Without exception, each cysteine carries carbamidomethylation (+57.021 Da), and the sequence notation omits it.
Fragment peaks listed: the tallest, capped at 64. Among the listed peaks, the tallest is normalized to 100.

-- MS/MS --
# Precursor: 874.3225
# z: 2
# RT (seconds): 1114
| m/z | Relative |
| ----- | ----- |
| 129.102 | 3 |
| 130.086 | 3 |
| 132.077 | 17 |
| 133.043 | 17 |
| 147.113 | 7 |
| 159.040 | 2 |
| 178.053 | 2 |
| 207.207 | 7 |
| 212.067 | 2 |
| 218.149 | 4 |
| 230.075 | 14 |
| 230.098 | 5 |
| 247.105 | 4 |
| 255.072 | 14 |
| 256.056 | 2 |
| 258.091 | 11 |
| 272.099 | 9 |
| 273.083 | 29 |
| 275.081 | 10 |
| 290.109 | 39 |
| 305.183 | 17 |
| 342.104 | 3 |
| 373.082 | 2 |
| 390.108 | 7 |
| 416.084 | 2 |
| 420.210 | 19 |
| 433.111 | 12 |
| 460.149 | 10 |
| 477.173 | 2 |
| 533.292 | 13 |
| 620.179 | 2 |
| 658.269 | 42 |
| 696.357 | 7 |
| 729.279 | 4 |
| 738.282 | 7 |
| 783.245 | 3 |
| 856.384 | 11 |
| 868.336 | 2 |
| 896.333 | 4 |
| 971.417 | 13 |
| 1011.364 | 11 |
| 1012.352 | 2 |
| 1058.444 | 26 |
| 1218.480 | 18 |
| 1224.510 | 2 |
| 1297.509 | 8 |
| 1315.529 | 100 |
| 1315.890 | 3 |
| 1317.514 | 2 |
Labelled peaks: {"y1": 147.113, "y2": 218.149, "y3": 305.183, "y4": 420.210, "y5": 533.292, "y6": 696.357, "y7": 856.384, "y8": 971.417, "y9": 1058.444, "y10": 1218.480, "y11": 1315.529, "y11^2": 658.269, "y12^2": 738.282, "b1": 159.040, "b2": 273.083, "b3": 433.111, "y1-H2O": 129.102, "y1-NH3": 130.086, "y11-H2O": 1297.509, "y12-H2O^2": 729.279, "b2-H2O": 255.072, "b2-NH3": 256.056, "b3-NH3": 416.084, "CP internal": 258.091, "NC internal": 275.081, "PCSD internal": 460.149, "PCSDC internal": 620.179, "PCSDCY internal": 783.245, "imm(C(cam))": 133.043}
Best hit: [+43.0058]-DNCPCSDCYLDSAK - 0.65; else another sequence or form - 0.35

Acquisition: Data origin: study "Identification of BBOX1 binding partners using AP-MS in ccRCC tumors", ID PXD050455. Species of origin: Homo sapiens. The sample: material: cell-derived xenograft tumor; extract: HA-agarose immunoprecipitate, tryptic digest. The peptides result from digestion with trypsin. MS/MS on Q Exactive HF, fragmentation by HCD.